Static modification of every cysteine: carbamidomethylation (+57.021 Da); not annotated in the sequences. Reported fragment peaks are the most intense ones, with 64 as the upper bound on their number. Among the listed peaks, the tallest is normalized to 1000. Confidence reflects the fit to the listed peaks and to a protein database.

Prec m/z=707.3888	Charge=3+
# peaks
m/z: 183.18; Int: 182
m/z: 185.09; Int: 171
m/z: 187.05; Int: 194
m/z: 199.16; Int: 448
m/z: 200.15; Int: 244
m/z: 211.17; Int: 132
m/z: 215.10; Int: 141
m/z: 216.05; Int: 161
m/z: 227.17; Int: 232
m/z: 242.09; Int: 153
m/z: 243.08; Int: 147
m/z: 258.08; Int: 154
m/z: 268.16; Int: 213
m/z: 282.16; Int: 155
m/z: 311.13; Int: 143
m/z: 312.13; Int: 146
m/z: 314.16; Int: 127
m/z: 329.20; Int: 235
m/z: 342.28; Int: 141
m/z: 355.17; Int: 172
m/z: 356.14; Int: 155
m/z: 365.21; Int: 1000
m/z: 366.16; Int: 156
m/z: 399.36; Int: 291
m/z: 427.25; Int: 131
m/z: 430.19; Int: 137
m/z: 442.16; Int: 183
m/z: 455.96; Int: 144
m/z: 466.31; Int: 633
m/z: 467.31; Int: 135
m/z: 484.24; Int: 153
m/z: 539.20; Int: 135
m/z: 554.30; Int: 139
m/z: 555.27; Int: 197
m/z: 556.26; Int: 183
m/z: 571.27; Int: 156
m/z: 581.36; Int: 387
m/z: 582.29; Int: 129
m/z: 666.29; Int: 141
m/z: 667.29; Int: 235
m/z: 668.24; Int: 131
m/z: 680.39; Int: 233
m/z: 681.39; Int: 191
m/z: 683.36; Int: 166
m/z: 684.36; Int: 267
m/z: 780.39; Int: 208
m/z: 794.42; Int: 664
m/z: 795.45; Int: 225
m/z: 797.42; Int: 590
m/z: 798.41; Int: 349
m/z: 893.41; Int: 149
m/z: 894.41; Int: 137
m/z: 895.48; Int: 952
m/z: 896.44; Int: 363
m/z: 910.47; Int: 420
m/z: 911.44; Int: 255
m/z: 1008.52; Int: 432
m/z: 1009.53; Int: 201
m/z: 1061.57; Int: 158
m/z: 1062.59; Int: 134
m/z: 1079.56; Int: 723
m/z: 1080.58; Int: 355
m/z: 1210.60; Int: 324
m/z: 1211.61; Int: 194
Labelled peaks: 268.16 = y2 +LK[Label:13C(6)15N(2)] | 365.21 = y3 +P | 183.18 = y3^2 | 466.31 = y4 +T | 581.36 = y5 +D | 680.39 = y6 +V | 794.42 = y7 +N | 895.48 = y8 +T | 1008.52 = y9 +L | 1079.56 = y10 +A | 1210.60 = y11 +M | 227.17 = b2 +IL | 355.17 = b3 +Q | 484.24 = b4 +E | 555.27 = b5 +A | 683.36 = b6 +Q | 797.42 = b7 +N | 910.47 = b8 +L | 1061.57 = y10-H2O | 666.29 = b6-NH3 | 780.39 = b7-NH3 | 893.41 = b8-NH3 | 199.16 = a2 | 366.16 = y3 13C | 467.31 = y4 13C | 582.29 = y5 13C | 795.45 = y7 13C | 798.41 = b7 13C | 896.44 = y8 13C | 911.44 = b8 13C | 1009.53 = y9 13C | 1062.59 = y10-H2O 13C | 1080.58 = y10 13C | 1211.61 = y11 13C
Candidate: ILQEAQNLMALTNVDTPLK[Label:13C(6)15N(2)]
Estimated confidence: confident, 99%
Modified residues: a heavy SILAC label on K19
Calculated monoisotopic mass: 2119.1438 Da
Error: +0.3 ppm
Order not shown by the fragments: L18-K19

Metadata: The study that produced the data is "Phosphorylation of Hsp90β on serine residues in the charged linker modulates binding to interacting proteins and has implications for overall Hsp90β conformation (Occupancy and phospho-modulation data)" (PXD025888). The biological material was derived from Homo sapiens. The experiment used Orbitrap Fusion as its mass spectrometer. Expect fragment mass errors of up to 0.5 m/z.